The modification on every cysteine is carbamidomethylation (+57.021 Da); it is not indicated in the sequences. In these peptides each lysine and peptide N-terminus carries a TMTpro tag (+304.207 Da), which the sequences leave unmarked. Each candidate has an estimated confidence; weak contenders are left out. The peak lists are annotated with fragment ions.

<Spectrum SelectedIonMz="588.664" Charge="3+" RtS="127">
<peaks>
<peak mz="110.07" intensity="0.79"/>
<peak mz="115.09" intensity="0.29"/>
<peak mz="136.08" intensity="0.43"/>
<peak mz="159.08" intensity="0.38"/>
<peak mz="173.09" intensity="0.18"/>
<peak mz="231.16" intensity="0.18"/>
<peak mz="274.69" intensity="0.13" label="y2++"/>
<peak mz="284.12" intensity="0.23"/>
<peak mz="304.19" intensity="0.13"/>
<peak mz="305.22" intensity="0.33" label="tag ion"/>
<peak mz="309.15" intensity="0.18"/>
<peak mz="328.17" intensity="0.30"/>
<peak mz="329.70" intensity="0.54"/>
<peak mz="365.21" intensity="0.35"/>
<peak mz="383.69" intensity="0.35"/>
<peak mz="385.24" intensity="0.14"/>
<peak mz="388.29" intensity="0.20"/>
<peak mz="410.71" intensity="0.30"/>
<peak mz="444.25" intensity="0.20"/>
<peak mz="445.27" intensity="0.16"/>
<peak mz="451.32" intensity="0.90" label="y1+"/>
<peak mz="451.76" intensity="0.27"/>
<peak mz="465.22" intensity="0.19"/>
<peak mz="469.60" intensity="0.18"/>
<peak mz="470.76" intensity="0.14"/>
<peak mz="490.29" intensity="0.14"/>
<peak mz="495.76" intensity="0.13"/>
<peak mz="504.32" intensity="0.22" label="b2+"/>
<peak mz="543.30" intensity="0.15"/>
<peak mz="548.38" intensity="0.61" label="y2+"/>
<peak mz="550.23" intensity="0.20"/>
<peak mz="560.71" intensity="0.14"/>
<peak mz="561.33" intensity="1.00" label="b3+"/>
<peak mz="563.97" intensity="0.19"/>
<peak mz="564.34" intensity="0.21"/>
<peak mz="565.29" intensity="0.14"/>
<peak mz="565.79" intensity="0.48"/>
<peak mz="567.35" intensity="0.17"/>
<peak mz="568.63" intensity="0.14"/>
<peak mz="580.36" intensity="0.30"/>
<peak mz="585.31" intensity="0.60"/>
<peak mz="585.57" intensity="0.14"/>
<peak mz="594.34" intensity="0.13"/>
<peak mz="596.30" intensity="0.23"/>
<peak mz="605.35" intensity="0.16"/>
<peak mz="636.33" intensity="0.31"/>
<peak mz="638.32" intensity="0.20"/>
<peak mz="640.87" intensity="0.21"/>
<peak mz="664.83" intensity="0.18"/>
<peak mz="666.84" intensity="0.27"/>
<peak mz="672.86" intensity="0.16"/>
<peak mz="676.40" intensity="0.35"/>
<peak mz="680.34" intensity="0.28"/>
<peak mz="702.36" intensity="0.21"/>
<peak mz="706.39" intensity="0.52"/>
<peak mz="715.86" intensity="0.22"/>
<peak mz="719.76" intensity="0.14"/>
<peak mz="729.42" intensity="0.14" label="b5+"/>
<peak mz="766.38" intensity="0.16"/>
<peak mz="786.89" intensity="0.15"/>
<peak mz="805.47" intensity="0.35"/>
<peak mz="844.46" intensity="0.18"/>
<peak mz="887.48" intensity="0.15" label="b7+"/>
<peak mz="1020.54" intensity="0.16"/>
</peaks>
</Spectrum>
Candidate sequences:
* AQGPAASAEEPK 0.99
Explained intensity: 20%; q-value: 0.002; Observed mass: 1762.970 Da

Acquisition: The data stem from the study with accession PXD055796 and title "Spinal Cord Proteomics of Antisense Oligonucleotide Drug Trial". Species sampled: Homo sapiens. Post-mortem spinal cord tissue from C9orf72 ALS patients treated with the antisense oligonucleotide BIIB078, untreated C9orf72 ALS cases and controls was profiled by global proteomics to assess target engagement and proteome changes. Samples were TMT-multiplexed in two batches, each fractionated offline by high-pH reversed-phase chromatography. Sample details: run type: fraction series; material: spinal cord tissue; extract: high-pH reversed-phase peptide fraction; fraction: 57. The proteins had been digested by trypsin. The instrument in this experiment was Orbitrap Astral; ions were fragmented by HCD.